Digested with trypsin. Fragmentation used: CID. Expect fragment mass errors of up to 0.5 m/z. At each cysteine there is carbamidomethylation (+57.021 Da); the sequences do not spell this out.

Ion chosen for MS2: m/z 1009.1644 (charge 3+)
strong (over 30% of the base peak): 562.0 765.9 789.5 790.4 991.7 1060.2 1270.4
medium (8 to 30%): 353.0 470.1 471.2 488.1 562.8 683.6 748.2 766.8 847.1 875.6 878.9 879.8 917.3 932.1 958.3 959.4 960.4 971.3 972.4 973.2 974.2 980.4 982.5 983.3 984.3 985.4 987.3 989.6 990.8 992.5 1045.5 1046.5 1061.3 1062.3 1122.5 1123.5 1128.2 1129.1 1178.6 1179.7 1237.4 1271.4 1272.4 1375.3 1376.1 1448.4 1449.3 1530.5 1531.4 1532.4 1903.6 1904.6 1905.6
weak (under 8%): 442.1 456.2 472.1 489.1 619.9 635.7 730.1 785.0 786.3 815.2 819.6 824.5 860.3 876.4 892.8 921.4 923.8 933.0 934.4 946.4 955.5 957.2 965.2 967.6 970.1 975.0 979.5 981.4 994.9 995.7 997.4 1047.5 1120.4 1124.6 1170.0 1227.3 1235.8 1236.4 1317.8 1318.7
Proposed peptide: IYDYDTYNDLGDPDKDPALARPVLGTK (secure)
Mods: none
Formula: C135H205N33O46
Mass error: -0.1 ppm
Intensity explained: 28%
Bond coverage: 13 of 26
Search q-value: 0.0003
Observed mass: 3024.471 Da
Interpreted peaks: 1122.5 y11 | 562.0 y11^2 | 683.6 y13^2 | 456.2 y13^3 | 789.5 y15^2 | 847.1 y16^2 | 875.6 y17^2 | 932.1 y18^2 | 989.6 y19^2 | 1046.5 y20^2 | 1128.2 y21^2 | 1178.6 y22^2 | 786.3 y22^3 | 1236.4 y23^2 | 1317.8 y24^2 | 878.9 y24^3 | 1375.3 y25^2 | 934.4 b7 | 917.3 y25^3 or b7-NH3 | 1448.4 b12 or y26-NH3^2 | 1123.5 y11 M+1